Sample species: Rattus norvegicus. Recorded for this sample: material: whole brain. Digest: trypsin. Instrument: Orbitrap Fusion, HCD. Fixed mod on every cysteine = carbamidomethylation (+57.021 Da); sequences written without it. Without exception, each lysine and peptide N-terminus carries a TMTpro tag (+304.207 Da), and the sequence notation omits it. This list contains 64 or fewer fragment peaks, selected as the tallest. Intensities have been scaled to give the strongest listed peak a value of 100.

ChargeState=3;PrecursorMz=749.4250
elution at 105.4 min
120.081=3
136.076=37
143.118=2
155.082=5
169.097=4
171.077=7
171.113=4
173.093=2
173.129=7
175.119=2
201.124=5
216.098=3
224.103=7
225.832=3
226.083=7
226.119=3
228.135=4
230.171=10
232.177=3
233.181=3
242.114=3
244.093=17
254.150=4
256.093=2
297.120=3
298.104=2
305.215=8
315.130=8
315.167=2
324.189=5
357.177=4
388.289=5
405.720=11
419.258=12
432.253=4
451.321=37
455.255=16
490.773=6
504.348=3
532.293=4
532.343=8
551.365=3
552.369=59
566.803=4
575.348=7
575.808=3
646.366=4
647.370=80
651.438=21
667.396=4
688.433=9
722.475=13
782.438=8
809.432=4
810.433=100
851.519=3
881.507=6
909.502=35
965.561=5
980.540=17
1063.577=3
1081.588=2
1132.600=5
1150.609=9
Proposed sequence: NLDYVATSINEAVTK (0.99)
Elemental formula: C87[13C]14H166N20[15N]4O32
Explained intensity: 79%
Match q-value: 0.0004
Source protein: Aspartate aminotransferase, cytoplasmic (Got1, P13221)
Protein positions: 397-411
Organism: Rattus norvegicus
Observed mass: 2245.253 Da
Order not shown by the fragments: S8-I9
Annotation: 136.076 is imm(Y), 143.118 is internal-VA-CO, 155.082 is internal-AT-H2O, 171.113 is internal-VA, 173.093 is internal-AT, 173.129 is internal-SI-CO, 201.124 is internal-SI, 216.098 is internal-NE-CO, 226.083 is internal-NE-H2O, 228.135 is internal-IN, 244.093 is internal-NE, 297.120 is internal-NEA-H2O, 305.215 is cleaved tag, 315.130 is internal-NEA, 315.167 is internal-SIN, 357.177 is internal-INE, 419.258 is b1, 451.321 is y1, 504.348 is a2, 532.343 is b2, 552.369 is y2, 647.370 is b3, 651.438 is y3, 722.475 is y4, 782.438 is a4, 810.433 is b4, 851.519 is y5, 881.507 is a5, 909.502 is b5, 965.561 is y6, 980.540 is b6, 1063.577 is b7-H2O, 1081.588 is b7, 1150.609 is b8-H2O